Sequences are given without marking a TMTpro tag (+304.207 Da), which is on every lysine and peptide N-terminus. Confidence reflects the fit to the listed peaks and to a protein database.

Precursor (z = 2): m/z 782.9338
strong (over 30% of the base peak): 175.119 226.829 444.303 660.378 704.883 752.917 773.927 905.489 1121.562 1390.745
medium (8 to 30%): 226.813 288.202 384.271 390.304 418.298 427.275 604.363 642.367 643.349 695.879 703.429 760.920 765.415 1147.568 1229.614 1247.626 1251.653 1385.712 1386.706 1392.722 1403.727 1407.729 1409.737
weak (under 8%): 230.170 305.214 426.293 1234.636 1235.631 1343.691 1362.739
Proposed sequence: LGEVSDTDIRR (almost certain)
Mods: only the fixed ones; Theoretical neutral mass: 1563.8541 Da; Matched intensity: 59%; Precursor neutral mass: 1563.853 Da
Annotated peaks:
y1	175.119
tag ion	305.214
a1	390.304
b1	418.298
y3-H2O	426.293
y3-NH3	427.275
y3	444.303
b3	604.363
y5-H2O	642.367
y5-NH3	643.349
y5	660.378
b10++	695.879
b4	703.429
precursor-H2O++	773.927
b6	905.489
b8	1121.562
y10	1147.568
b9	1234.636
b9 13C	1235.631
b10	1390.745

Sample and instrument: The protease here was trypsin. Which instrument? Orbitrap Fusion Lumos.